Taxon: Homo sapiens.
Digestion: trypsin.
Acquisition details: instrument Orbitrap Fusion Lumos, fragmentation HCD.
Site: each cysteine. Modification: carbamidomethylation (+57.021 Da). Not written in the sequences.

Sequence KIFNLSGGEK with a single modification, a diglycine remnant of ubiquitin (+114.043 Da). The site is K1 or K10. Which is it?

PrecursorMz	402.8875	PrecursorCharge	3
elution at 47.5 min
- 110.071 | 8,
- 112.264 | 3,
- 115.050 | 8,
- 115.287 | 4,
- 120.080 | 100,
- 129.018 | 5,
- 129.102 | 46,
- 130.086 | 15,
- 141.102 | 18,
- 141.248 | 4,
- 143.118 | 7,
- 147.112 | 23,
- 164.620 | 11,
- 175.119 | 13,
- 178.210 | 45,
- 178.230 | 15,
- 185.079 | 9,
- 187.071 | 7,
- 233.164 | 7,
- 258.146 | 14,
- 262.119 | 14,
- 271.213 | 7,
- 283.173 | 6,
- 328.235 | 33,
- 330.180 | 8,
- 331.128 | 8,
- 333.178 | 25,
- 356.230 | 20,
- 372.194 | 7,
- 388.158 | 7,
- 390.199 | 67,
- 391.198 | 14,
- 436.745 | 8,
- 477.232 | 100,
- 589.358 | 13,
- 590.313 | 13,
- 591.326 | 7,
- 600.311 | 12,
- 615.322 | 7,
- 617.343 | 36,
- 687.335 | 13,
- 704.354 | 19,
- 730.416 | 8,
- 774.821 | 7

Supporting ion data: y3 at 333.178, y5 at 477.232 and b4 at 617.343. Fit: K1, not K10. The site is K1, that is, K(+114.04)IFNLSGGEK.

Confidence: confident
Identified fragments:
y1: 147.112
y3: 333.178
y4: 390.199
y5: 477.232
y6: 590.313
y7: 704.354
b2: 356.230
b4: 617.343
y1-H2O: 129.102
y1-NH3: 130.086
y2-H2O: 258.146
y7-NH3: 687.335
b4-NH3: 600.311
a2: 328.235
int. GG: 115.050
int. GE: 187.071
int. FN: 262.119
int. SGGE: 331.128
imm F: 120.080